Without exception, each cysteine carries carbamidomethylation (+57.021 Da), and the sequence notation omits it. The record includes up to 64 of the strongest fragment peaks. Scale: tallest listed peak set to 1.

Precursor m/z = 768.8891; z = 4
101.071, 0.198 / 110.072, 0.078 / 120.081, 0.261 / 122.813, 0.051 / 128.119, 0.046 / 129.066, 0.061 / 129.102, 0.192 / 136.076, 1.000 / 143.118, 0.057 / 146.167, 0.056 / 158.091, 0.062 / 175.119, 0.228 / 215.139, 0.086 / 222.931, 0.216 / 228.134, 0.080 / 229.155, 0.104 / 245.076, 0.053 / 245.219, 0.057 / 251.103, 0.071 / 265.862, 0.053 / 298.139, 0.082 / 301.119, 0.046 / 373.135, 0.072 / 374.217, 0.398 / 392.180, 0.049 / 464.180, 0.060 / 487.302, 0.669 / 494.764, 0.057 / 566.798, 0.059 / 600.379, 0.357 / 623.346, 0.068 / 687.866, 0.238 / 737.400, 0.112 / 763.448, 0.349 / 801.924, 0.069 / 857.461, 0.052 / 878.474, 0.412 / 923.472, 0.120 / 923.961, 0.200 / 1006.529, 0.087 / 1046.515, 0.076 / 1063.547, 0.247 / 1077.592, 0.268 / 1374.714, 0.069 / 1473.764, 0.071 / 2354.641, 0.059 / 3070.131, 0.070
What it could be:
- LEKDILDHLPAEVQEDYGQDYILAQR with an M+1 precursor, probability 90%
Modified residues: none; Calculated mass: 3070.5247 Da; Matched intensity: 75%; Backbone bonds with an ion: 13 of 25; Source protein: 17-beta-hydroxysteroid dehydrogenase type 2 (HSD17B2, P37059); Neutral mass: 3071.527 Da (M+1 peak); Order not shown by the fragments: L1-L9, P10-A11, Q14-D16, A24-Q25
What each peak is:
101.071: Imm-Q
110.072: Imm-H
136.076: Imm-Y
158.091: y1-NH3
175.119: y1
215.139: a2
228.134: internal VQ
245.076: internal ED
298.139: internal PAE
373.135: internal QED
374.217: y3
392.180: internal DYI
464.180: internal DYGQ
487.302: y4
494.764: y8-H2O²⁺
600.379: y5
623.346: b11²⁺
687.866: b12²⁺
737.400: b13²⁺
763.448: y6
878.474: y7
923.472: b16²⁺
1006.529: y8
1046.515: y9-NH3
1063.547: y9
1077.592: b9
1374.714: b12

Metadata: The sample was prepared from Homo sapiens. The sample: material: liver tissue; method: LC-MS/MS, Q Exactive HF. Protein digestion was performed with trypsin. Fragmentation: HCD.